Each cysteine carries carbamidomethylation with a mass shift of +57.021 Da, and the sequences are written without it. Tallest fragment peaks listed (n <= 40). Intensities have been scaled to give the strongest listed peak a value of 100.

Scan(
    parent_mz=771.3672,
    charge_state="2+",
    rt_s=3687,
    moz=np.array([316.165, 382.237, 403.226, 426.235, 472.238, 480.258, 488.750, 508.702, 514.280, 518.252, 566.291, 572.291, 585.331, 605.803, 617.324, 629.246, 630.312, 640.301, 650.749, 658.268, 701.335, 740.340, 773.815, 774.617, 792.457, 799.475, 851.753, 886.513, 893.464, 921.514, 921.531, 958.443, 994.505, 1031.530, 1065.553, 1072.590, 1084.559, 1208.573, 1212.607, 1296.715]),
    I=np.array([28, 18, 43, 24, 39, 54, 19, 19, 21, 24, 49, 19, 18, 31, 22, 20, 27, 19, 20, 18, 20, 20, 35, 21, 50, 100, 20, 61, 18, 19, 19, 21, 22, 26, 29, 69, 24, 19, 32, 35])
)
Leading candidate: EGCFQQLLYDIR
How sure: 0.45
Other possibilities: something else (confidence 0.55)
Ion assignments: 792.46 (y6+), 566.29 (y4+), 403.23 (y3+), 958.44 (b8-H2O+)

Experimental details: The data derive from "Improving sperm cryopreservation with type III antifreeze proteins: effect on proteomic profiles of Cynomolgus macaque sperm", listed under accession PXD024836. Sample details: organism: Macaca fascicularis; material: sperm. Protein cleavage by trypsin. Which instrument? timsTOF Pro.